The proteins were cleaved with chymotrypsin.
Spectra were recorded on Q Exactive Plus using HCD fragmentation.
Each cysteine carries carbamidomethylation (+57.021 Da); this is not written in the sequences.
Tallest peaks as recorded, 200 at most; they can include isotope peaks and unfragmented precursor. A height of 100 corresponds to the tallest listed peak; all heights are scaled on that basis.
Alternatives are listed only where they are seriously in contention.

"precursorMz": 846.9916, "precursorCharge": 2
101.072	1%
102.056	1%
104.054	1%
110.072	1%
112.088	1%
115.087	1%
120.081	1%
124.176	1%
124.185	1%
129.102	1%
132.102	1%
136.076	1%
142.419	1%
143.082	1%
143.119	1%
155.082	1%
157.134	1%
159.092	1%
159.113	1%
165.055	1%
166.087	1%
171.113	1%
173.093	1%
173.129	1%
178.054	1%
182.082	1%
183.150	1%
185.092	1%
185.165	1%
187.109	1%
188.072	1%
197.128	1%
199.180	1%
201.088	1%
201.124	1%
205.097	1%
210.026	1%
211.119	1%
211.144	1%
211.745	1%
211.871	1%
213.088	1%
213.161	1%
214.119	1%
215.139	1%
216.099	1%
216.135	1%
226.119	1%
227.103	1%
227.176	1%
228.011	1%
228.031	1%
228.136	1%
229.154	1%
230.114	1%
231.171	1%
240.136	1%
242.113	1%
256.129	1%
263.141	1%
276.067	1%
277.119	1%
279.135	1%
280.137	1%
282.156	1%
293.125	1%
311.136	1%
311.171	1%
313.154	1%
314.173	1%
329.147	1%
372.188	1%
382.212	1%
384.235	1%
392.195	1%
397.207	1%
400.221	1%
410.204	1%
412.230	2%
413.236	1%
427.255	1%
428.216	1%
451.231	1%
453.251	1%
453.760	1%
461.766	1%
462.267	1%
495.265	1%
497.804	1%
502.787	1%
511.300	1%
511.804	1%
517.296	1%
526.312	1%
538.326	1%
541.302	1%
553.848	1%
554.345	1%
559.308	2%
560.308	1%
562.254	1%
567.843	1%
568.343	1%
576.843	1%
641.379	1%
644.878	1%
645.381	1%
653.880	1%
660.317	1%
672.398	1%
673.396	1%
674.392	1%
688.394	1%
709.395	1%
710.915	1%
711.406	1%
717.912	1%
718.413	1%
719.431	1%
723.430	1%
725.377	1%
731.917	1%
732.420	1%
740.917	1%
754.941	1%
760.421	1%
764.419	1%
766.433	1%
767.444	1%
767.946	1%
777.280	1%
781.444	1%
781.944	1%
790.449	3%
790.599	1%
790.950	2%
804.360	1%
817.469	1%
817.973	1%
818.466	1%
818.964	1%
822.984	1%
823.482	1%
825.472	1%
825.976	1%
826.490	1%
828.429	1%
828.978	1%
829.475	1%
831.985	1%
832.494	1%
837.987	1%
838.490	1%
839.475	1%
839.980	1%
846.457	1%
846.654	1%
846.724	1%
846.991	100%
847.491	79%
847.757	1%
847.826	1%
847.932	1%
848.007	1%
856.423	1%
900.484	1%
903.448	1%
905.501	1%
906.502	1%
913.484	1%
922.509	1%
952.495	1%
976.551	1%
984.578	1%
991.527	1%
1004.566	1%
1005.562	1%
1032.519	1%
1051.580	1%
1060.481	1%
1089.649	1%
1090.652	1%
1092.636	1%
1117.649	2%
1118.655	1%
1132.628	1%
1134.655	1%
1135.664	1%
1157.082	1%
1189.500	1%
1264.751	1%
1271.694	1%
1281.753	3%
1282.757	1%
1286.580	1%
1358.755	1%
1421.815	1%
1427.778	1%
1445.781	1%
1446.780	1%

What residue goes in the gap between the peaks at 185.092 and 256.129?
Observed difference: 71.037. Matching residue: alanine (A). Residue mass: 71.037.

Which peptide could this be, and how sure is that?
(ac)-AAARPSLGRVLPGSSVL (prob. 0.99)

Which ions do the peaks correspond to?
112.088 [imm R-NH3], 115.087 [int. AA-CO], 132.102 [y1], 143.082 [int. AA], 143.119 [int. LG-CO], 155.082 [int. PG], 159.113 [int. SV-CO], 171.113 [int. LG], 173.129 [int. SL-CO], 183.150 [int. LP-CO], 185.092 [b2], 187.109 [int. SV], 201.124 [int. SL], 211.144 [int. LP], 213.161 [y2-H2O], 228.136 [a3], 231.171 [y2], 242.113 [int. PGS], 256.129 [b3], 329.147 [int. PGSS], 384.235 [a4], 412.230 [b4], 413.236 [b4 13C], 428.216 [int. PGSSV], 453.251 [b9-NH3 2+], 461.766 [b9 2+], 462.267 [b9 2+ 13C], 502.787 [b10-NH3 2+], 511.300 [b10 2+], 511.804 [b10 2+ 13C], 541.302 [y6-H2O], 559.308 [y6], 560.308 [y6 13C], 567.843 [b11 2+], 568.343 [b11 2+ 13C], 641.379 [y13 2+], 644.878 [b13 2+], 645.381 [b13 2+ 13C], 672.398 [y7], 673.396 [y7 13C], 688.394 [b14 2+], 709.395 [b7], 710.915 [y14-NH3 2+], 719.431 [y14 2+], 754.941 [y15 2+], 781.444 [b16 2+], 781.944 [b16 2+ 13C], 837.987 [parent-H2O 2+], 838.490 [parent-H2O 2+ 13C], 846.991 [parent 2+], 847.491 [parent 2+ 13C], 905.501 [b9-NH3], 906.502 [b9-NH3 13C], 984.578 [y10], 1004.566 [b10-NH3], 1005.562 [b10-NH3 13C], 1117.649 [b11-NH3], 1118.655 [b11-NH3 13C], 1281.753 [y13], 1282.757 [y13 13C], 1358.755 [b14-NH3], 1445.781 [b15-NH3], 1446.780 [b15-NH3 13C]

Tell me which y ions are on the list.
y1, y2, y6, y7, y10, y13, y14 and y15.

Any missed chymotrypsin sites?
No cut occurred after L7, so the count is 1.

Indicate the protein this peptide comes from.
Isochorismatase domain-containing protein 2 (ISOC2, Q96AB3), residues 2 to 18.